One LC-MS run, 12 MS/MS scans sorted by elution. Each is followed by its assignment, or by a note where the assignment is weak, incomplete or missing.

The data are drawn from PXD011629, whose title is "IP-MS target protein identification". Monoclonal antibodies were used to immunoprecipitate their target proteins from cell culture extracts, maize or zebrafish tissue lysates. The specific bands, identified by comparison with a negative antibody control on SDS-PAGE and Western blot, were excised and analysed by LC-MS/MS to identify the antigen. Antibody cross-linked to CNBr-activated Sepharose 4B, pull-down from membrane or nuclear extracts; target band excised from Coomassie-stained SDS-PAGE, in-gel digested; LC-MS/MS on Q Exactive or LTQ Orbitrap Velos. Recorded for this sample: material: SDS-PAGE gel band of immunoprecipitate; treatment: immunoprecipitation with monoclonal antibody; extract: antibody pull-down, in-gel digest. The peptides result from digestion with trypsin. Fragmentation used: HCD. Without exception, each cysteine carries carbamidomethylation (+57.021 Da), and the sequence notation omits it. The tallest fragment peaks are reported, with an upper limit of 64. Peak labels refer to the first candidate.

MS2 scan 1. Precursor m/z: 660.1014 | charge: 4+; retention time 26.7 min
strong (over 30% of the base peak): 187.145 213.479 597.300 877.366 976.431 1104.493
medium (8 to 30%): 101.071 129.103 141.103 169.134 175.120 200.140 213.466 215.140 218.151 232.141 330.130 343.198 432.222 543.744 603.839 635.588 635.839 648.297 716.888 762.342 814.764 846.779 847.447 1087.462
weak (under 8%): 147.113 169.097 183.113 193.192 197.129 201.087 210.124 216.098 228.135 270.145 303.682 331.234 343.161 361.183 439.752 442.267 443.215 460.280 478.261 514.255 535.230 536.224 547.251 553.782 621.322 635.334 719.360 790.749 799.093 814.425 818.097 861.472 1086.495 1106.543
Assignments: no ion series assigned
Peptide call: unidentified
Observed mass: 2636.376 Da

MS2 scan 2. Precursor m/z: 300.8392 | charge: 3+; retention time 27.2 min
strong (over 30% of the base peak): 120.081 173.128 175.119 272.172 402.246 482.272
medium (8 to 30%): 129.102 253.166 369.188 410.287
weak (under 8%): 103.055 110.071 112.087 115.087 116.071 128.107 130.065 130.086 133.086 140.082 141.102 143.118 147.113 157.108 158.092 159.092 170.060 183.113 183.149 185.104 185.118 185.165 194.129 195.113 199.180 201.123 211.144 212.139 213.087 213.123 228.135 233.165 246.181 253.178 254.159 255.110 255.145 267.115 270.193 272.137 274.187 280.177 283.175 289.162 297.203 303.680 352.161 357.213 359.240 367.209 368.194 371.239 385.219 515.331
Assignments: no ion series assigned
Peptide call: no reliable match
Observed mass: 899.496 Da

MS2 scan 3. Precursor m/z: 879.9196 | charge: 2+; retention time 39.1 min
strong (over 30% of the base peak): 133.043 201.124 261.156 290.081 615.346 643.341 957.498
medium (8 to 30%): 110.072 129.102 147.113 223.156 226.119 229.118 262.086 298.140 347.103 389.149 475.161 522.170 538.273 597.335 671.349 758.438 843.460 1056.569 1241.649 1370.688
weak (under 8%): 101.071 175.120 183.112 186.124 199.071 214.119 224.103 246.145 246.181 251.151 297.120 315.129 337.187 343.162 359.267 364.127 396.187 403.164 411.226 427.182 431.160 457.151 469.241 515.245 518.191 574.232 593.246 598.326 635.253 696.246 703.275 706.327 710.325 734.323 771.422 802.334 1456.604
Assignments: no ion series assigned
Peptide call: no reliable match
Observed mass: 1757.825 Da

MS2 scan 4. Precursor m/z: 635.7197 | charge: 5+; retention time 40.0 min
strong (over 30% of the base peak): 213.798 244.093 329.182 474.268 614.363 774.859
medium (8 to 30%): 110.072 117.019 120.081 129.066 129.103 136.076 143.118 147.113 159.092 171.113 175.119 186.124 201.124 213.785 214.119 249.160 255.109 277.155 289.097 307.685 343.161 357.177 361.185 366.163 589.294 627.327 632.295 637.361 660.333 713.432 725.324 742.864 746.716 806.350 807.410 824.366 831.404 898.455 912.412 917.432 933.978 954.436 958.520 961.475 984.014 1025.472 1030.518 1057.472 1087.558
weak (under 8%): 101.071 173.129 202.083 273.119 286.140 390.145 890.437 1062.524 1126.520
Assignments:
175.119 y1
614.363 y5
307.685 y5^2+
713.432 y6
958.520 y8
1087.558 y9
898.455 y16^2+
933.978 y17^2+
746.716 y22^3+
277.155 b2
824.366 b7
273.119 y2-NH3
806.350 b7-H2O
249.160 a2
202.083 internal GGS
329.182 internal TGLG
357.177 internal IEN
390.145 internal CQT
101.071 immonium Q
110.072 immonium H
136.076 immonium Y
Peptide call: LYCQTTGLGGSAVAGHASDKIENMVPVKDR
Posterior probability: 0.90
Competing matches: n/a
Modified residues: only the fixed ones
Formula: C134H220N40O45S2
Mass error: +0.7 ppm
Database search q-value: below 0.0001
Protein's organism: Homo sapiens
Observed mass: 3173.562 Da

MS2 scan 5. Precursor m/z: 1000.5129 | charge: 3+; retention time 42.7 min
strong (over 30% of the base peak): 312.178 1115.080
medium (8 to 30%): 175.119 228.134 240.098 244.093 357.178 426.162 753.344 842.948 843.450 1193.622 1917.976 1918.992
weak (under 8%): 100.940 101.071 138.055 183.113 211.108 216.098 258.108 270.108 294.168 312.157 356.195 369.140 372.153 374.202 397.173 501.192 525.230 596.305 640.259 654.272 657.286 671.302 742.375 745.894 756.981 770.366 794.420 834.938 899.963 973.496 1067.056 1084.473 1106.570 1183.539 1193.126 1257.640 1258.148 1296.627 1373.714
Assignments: no ion series assigned
Peptide call: unidentified
Observed mass: 2998.517 Da

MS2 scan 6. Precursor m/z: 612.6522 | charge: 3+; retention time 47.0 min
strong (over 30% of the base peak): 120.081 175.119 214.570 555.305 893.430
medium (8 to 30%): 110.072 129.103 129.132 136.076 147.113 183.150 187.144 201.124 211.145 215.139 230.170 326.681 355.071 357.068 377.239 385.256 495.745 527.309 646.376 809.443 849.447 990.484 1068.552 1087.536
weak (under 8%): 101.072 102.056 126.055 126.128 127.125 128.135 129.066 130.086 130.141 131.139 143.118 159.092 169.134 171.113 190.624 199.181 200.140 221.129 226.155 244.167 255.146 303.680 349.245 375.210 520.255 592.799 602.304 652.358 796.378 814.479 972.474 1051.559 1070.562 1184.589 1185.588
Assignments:
175.119 y1
796.378 y8
893.430 y9
990.484 y10
495.745 y10^2+
1087.536 y11
1184.589 y12
592.799 y12^2+
555.305 b5
652.358 b6
326.681 b6^2+
375.210 b7^2+
520.255 y5-NH3
972.474 y10-H2O
527.309 a5
101.072 internal GA-CO
129.066 internal GA
120.081 immonium F
1185.588 y12 M+1
Peptide call: RGPPFPPPPPGAMFGASR
Posterior probability: 0.90
Competing matches: n/a
Modified residues: none
Formula: C85H126N24O20S
Mass error: +2.5 ppm
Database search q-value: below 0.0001
Protein's organism: Homo sapiens
Observed mass: 1834.935 Da

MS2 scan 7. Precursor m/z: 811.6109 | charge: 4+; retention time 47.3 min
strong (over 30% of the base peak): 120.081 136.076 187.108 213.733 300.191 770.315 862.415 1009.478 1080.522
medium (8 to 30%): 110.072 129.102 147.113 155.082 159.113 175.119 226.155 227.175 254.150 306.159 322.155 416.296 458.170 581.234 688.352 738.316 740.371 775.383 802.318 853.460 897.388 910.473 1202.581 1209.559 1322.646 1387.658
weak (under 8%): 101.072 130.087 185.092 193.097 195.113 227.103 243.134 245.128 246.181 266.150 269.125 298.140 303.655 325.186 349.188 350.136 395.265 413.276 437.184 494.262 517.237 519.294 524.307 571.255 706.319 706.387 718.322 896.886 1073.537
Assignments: no ion series assigned
Peptide call: no confident match
Observed mass: 3242.414 Da

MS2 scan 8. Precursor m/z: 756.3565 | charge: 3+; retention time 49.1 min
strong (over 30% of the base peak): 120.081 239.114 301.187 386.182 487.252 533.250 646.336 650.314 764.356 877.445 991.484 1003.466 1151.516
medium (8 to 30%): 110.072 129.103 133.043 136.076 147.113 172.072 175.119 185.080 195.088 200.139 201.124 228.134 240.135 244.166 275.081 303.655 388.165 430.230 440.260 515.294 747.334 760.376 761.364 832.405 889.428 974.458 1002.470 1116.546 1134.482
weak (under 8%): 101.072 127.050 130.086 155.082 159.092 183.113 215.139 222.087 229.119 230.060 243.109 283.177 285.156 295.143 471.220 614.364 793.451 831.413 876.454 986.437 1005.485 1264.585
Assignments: no ion series assigned
Peptide call: unknown
Observed mass: 2266.048 Da

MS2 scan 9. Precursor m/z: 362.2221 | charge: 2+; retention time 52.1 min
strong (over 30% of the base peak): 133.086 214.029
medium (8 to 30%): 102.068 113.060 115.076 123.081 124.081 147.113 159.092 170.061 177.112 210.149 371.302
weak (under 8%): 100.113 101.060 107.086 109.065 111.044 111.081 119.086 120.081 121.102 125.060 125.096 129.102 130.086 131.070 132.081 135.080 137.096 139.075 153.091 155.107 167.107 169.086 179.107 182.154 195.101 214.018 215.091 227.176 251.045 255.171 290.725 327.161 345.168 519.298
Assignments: no ion series assigned
Peptide call: no peptide assigned
Observed mass: 722.430 Da

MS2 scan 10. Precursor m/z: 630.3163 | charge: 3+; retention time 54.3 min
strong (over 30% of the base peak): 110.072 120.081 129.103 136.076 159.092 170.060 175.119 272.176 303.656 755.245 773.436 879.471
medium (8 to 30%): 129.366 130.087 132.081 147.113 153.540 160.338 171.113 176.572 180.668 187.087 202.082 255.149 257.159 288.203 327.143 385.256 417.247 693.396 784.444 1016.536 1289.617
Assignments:
175.119 y1
288.203 y2
693.396 y5
879.471 y6
1016.536 y7
1289.617 y10
272.176 a2
110.072 immonium H
136.076 immonium Y
159.092 immonium W
Peptide call: WLSNVDGTHWLEYIR
Posterior probability: 0.90
Competing matches: n/a
Modified residues: none
Formula: C88H125N23O24
Mass error: +0.2 ppm
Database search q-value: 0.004
Protein's organism: Homo sapiens
Observed mass: 1887.927 Da

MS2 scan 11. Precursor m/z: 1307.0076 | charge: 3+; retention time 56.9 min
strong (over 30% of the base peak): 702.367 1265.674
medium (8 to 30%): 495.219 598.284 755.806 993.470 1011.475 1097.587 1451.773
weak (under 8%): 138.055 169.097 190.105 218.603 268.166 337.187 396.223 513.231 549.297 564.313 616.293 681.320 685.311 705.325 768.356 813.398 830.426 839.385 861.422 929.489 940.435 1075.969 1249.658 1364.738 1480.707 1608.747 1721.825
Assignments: no ion series assigned
Peptide call: unknown
Observed mass: 3918.001 Da

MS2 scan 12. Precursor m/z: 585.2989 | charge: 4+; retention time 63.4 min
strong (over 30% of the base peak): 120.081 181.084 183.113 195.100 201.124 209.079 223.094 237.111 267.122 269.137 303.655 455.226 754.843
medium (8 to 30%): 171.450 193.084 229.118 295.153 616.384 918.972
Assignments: no ion series assigned
Peptide call: none found
Observed mass: 2337.166 Da